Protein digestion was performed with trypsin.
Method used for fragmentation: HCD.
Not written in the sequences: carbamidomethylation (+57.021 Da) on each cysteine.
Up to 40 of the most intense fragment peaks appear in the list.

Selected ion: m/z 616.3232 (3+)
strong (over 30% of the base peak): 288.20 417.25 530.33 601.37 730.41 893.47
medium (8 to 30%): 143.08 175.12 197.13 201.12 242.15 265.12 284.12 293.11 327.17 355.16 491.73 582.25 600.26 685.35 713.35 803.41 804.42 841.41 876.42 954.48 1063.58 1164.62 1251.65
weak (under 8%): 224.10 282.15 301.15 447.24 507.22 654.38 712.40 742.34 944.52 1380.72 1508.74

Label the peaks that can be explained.
175.12 y1 +R, 288.20 y2 +L, 417.25 y3 +E, 530.33 y4 +L, 601.37 y5 +A, 730.41 y6 +E, 893.47 y7 +Y, 447.24 y7++, 1063.58 y9 +GI, 1164.62 y10 +T, 1251.65 y11 +S, 841.41 b10, 954.48 b11 +I, 712.40 y6-H2O, 197.13 internal VP, 265.12 internal YE-CO, 293.11 internal YE

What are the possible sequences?
(ac)-AAVPSGASTGIYEALELR (prob. 99%)